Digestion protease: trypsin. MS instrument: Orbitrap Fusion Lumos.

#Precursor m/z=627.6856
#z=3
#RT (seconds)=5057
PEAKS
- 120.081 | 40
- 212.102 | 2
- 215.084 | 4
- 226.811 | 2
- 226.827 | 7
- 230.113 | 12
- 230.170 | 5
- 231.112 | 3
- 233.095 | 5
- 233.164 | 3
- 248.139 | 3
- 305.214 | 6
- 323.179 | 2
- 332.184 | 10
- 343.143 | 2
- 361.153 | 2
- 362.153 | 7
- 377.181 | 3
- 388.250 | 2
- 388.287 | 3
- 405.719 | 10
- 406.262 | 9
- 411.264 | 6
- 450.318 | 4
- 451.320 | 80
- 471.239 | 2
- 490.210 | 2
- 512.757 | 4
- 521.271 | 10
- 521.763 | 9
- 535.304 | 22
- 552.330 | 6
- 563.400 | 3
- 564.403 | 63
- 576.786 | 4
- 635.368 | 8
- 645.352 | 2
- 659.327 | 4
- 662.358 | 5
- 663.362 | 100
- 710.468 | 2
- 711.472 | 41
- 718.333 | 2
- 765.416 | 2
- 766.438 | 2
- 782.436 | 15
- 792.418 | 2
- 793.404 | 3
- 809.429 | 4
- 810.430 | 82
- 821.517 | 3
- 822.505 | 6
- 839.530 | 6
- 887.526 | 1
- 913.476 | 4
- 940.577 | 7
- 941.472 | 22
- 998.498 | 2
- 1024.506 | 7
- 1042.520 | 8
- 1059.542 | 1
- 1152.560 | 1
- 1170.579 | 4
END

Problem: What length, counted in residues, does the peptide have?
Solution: Length: 10 residues.

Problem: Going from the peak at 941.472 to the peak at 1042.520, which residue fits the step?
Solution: The peaks are 101.048 apart, matching threonine (T) with residue mass 101.048.

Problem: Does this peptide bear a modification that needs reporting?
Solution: Yes. What should be reported: a TMTpro tag on the N-terminus and a TMTpro tag on K10.

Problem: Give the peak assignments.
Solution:
y1 +K[TMTpro] 451.320
y2 +L 564.403
y3 +F 711.472
y4 +Q 839.530
y5 +T 940.577
b1 +[TMTpro]-T 406.262
b2 +E 535.304
b3 +Q 663.362
b4 +F 810.430
b5 +M 941.472
b6 +T 1042.520
b7 +Q 1170.579
y4-18 821.517
y4-17 822.505
b3-18 645.352
b4-18 792.418
b4-17 793.404
b6-18 1024.506
b7-18 1152.560
a3 635.368
a4 782.436
a5 913.476
internal-TQ-18 212.102
internal-MT-18 215.084
internal-TQ 230.113
internal-MT 233.095
internal-MTQ-18 343.143
internal-MTQ 361.153
internal-TQF 377.181
immonium F 120.081
intact tag 305.214

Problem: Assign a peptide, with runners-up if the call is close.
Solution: [TMTpro]-TEQFMTQFLK[TMTpro]
Est. probability: 99%

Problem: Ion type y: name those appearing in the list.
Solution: y1, y2, y3, y4 and y5.

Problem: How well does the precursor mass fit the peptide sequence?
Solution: Computed m/z 627.6860, giving -0.7 ppm error.

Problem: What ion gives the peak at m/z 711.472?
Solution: The ion y3 gives the peak at m/z 711.472; it corresponds to the last 3 residues (FLK), charge 1+.

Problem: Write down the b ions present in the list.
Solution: b1, b2, b3, b4, b5, b6 and b7.